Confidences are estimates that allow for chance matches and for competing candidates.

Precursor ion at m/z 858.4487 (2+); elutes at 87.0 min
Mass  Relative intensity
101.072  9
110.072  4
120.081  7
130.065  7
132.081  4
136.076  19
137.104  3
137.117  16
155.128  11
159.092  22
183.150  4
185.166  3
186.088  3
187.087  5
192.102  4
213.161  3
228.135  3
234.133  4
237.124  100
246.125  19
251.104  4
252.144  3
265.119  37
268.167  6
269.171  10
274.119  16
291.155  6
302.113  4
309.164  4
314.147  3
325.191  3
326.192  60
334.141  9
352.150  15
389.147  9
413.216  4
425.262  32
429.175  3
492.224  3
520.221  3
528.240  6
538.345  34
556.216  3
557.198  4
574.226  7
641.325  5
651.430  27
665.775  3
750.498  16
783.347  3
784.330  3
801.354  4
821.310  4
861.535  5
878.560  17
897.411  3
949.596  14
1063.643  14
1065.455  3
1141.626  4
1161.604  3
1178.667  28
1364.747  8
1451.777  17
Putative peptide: TYSWDNAQVILVGNK[+8.0142], low, 50%; alternatively TYSWDNAQVLLVGNK[+8.0142], low, 50%
Measured neutral mass: 1714.883 Da
Fragment assignments for the leading candidate: imm Q 101.072, imm Y 136.076, y1-H2O 137.117, y1 155.128, imm W 159.092, int. VI-CO 185.166, int. NA 186.088, int. VI 213.161, int. QV 228.135, a2 237.124, int. SW-CO 246.125, int. YS 251.104, y2-NH3 252.144, b2 265.119, y2 269.171, int. SW 274.119, int. WD 302.113, y3-NH3 309.164, int. NAQ 314.147, y3 326.192, b3-H2O 334.141, b3 352.150, int. SWD 389.147, int. NAQV 413.216, y4 425.262, int. DNAQ 429.175, b4-H2O 520.221, y5 538.345, y6 651.430, y7 750.498, b7-NH3 821.310, y8-NH3 861.535, y8 878.560, y9 949.596, y10 1063.643, y11 1178.667, y12 1364.747, y13 1451.777

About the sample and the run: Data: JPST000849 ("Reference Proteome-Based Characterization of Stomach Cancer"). The sample is from Homo sapiens. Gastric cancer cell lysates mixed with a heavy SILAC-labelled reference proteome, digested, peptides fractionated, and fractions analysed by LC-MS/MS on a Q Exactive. The sample: strain: SNU-16; material: cells; health: stomach cancer; fraction: fraction 6. Proteins were proteolysed with trypsin. Instrument used: Q Exactive. Fragmentation used: HCD.